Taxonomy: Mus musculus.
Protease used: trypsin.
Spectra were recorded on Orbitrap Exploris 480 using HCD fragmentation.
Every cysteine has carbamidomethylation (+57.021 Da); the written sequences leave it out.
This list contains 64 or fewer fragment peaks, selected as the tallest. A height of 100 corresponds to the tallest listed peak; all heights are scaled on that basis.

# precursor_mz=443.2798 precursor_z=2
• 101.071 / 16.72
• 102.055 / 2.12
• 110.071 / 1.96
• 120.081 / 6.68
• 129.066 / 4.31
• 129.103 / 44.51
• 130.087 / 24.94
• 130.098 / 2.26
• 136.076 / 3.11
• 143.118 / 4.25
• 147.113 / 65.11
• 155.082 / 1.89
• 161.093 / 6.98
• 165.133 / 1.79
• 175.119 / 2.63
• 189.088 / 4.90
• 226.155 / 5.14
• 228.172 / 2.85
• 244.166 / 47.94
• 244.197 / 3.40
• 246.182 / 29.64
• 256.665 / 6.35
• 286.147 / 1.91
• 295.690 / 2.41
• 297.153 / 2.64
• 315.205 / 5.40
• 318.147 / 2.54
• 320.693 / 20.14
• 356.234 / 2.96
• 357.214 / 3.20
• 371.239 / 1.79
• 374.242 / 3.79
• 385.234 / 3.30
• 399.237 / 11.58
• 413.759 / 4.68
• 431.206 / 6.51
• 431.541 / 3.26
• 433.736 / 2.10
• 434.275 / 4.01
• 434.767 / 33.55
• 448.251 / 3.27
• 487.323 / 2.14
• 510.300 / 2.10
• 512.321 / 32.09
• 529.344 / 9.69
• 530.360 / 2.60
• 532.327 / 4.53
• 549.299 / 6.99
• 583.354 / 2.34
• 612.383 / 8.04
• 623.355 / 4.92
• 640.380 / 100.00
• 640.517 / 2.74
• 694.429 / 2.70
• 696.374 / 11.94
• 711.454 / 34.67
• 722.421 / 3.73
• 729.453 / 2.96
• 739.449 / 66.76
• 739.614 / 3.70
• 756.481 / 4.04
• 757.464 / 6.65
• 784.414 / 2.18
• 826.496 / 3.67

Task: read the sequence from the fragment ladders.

Given a precursor m/z of 443.2798 and a charge of 2+, the neutral mass equals 884.545 Da.

y series (read from the C-terminus; start 19.018, water plus a proton):
y1 147.113: +128.095 = K
y2 246.182: +99.069 = V
y3 374.242: +128.060 = Q
y4 487.323: +113.081 = L/I
y6 729.453: +242.130 = possibly E + L/I, or K + N (order not shown)
Interval from the last y ion to the full peptide (MH+): 156.10 = R

b ions, from the N-terminus, starting at a proton (1.007):
b? 399.237: +398.230 = a gap that this step does not resolve
b? 512.321: +113.084 = L/I
b? 640.380: +128.059 = Q
b? 739.449: +99.069 = V
Gap from the last b ion to MH+ - H2O: 128.09 = K

Result: R(242.130 Da)LQVK, incomplete where a mass is shown. I and L are not distinguished.

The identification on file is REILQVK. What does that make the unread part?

242.130 Da is EI, whose residues add up to 242.127.
Its calculated mass is 884.544 Da, and the precursor gives 884.545.

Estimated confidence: almost certain, 99%
What each peak is: 101.071 imm(Q), 102.055 imm(E), 129.103 y1-H2O, 130.087 y1-NH3, 147.113 y1, 228.172 y2-H2O, 244.166 y4++, 246.182 y2, 256.665 b4++, 320.693 b5++, 357.214 y3-NH3, 371.239 a3, 374.242 y3, 399.237 b3, 434.275 prec-H2O++, 434.767 prec-NH3++, 487.323 y4, 512.321 b4, 612.383 a5, 623.355 b5-NH3, 640.380 b5, 711.454 a6, 722.421 b6-NH3, 729.453 y6, 739.449 b6